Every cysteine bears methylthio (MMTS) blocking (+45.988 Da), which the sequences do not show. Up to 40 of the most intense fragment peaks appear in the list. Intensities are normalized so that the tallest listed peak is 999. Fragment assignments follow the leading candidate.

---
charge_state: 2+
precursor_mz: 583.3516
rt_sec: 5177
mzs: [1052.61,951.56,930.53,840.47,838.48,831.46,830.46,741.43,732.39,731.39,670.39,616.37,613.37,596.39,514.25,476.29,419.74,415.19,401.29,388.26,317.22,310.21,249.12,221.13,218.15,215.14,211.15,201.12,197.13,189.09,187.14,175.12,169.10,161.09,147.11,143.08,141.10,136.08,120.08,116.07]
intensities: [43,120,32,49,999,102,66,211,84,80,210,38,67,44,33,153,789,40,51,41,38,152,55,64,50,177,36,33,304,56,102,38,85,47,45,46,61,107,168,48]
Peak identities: 175.12 = y1 +R, 401.29 = y3 +IL, 613.37 = y5 +PD, 670.39 = y6 +G, 741.43 = y7 +A, 838.48 = y8 +P, 419.74 = y8^2+, 951.56 = y9 +L, 476.29 = y9^2+, 1052.61 = y10 +T, 215.14 = b2 +IT, 197.13 = b2-H2O, 310.21 = b3-H2O, 187.14 = a2, 141.10 = int PA-CO, 169.10 = int PA, 211.15 = int LP
Candidate peptides:
- ITLPAGPDILR: confident
Modified residues: none; Chemical formula: C53H92N14O15; Monoisotopic mass: 1164.6867 Da; Error: +1.7 ppm; Explained intensity: 72%; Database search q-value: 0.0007; From protein: Mal, T-cell differentiation protein 2 (Mal2, A0ABK0LCG0); Taxon: Rattus norvegicus; Order not shown by the fragments: P7-D8

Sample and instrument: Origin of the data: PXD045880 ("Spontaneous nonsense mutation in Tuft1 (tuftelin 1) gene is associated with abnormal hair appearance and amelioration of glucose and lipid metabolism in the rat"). Species sampled: Rattus norvegicus. Experimental condition: strain: BXH6 recombinant inbred; material: liver; genotype: Tuft1 nonsense mutant. The peptides result from digestion with trypsin. Instrument: Orbitrap Exploris 480, HCD.